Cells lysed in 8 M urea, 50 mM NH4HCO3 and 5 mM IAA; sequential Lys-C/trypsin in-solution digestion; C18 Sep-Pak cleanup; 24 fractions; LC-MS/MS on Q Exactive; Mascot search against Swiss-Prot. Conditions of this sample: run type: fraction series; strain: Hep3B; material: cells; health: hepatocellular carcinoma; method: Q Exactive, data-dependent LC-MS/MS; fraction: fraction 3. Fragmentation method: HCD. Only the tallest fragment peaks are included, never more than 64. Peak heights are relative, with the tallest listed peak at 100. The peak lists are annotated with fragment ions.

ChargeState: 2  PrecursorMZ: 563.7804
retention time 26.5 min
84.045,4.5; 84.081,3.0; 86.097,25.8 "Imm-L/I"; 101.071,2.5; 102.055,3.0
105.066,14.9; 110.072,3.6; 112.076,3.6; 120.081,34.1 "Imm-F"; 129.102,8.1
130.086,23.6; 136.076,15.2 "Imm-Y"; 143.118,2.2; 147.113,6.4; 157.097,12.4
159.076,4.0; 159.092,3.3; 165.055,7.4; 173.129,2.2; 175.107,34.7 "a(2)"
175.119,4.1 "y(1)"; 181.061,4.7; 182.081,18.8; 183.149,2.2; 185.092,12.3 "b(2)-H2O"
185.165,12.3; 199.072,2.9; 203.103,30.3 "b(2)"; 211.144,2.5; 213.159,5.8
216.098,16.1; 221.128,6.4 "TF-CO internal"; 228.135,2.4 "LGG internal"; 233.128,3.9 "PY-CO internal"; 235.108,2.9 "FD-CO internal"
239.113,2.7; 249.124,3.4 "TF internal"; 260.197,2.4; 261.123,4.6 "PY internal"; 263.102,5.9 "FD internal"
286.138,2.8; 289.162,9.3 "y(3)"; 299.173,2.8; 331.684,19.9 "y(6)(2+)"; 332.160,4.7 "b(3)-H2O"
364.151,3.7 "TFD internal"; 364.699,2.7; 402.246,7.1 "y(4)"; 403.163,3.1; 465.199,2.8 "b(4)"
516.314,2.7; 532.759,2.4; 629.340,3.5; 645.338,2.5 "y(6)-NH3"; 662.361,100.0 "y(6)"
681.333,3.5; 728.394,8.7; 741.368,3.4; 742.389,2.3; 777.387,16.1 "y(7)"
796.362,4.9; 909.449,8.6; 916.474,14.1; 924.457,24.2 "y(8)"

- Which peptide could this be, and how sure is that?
  TTFDPYLGGR
ID confidence: confident

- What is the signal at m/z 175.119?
  The ion y(1) accounts for m/z 175.119: the last residue (R), charge 1+.

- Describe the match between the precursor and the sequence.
  Using the theoretical m/z of 563.7800, one obtains an error of +0.7 ppm.

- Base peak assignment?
  For m/z 662.361, the assignment is y(6): the last 6 residues (PYLGGR), charge 1+.

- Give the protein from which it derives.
  Heat shock 70 kDa protein 4L (HSPA4L, O95757), residues 225 to 234.